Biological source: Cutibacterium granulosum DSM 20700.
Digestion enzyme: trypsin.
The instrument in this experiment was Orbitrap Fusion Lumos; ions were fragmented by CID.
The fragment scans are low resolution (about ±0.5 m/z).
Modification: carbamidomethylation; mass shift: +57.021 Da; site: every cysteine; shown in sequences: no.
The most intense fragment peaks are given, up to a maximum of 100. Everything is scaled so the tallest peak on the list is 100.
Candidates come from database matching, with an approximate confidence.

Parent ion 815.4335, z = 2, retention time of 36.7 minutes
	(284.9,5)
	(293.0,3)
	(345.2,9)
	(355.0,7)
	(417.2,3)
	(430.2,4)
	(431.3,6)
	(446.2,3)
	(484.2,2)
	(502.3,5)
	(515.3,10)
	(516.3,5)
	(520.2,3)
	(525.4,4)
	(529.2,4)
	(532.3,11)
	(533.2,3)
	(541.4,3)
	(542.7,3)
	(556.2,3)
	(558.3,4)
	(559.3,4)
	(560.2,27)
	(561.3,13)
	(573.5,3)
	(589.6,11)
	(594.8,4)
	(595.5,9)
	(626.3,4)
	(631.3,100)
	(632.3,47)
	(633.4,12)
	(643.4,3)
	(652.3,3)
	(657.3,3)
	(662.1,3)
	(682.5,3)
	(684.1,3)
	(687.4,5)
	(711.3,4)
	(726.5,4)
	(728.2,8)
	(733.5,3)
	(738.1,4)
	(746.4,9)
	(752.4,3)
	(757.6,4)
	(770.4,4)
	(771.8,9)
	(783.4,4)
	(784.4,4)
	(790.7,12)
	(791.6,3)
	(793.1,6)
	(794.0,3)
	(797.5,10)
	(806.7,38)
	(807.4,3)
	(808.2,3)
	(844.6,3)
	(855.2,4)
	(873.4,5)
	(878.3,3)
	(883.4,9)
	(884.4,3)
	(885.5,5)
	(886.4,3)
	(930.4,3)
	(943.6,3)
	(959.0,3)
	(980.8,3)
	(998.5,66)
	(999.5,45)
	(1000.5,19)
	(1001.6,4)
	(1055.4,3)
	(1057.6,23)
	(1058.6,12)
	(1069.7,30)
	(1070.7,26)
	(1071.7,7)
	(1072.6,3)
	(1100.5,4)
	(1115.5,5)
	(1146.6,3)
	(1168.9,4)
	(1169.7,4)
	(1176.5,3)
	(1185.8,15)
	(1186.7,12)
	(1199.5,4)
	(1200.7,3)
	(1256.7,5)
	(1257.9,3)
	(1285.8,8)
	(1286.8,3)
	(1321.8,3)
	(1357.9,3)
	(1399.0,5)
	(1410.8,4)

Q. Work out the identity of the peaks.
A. 345.2 (y3 +LGR) | 515.3 (y5 +AV) | 757.6 (y7 +LE) | 943.6 (y9 +GE) | 1057.6 (y11 +GG) | 1185.8 (y12 +Q) | 1256.7 (y13 +A) | 573.5 (b6) | 687.4 (b8 +GG) | 873.4 (b10 +GE) | 1115.5 (b12 +LE) | 1285.8 (b14 +AV) | 556.2 (b6-NH3) | 726.5 (b9-H2O) | 417.2 (a5) | 806.7 (precursor-H2O++) | 516.3 (y5 13C) | 1058.6 (y11 13C) | 1286.8 (b14 13C)

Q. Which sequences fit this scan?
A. KGSTAQGGGELEAVLGR
Estimated probability: 99%

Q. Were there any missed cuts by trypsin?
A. 1 missed, following K1.

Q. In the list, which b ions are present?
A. b6, b8, b10, b12 and b14.